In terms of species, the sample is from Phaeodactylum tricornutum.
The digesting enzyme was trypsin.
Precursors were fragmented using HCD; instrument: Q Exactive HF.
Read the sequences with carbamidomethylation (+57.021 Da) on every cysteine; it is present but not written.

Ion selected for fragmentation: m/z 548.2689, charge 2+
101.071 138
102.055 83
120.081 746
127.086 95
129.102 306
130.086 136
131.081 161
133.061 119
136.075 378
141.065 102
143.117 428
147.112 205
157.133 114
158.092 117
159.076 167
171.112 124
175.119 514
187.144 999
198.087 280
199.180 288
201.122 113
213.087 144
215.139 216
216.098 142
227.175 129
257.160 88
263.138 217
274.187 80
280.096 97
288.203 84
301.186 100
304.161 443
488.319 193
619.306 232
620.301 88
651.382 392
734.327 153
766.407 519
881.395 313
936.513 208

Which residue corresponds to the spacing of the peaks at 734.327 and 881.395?
Between the peaks lies a gap of 147.068, matching phenylalanine (F), for which the residue mass is 147.068.

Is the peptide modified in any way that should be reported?
No, there is none to report.

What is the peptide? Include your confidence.
TLFDTVDER
Posterior probability: 0.99

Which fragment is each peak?
102.055  E immonium
120.081  F immonium
158.092  y1-NH3
175.119  y1
187.144  a2
215.139  b2
304.161  y2
619.306  y5
734.327  y6
881.395  y7

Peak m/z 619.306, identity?
m/z 619.306 represents y5, namely the last 5 residues (TVDER), charge 1+.

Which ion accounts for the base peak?
m/z 187.144 = a2; the first 2 residues (TL), charge 1+, minus CO.

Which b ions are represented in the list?
b2.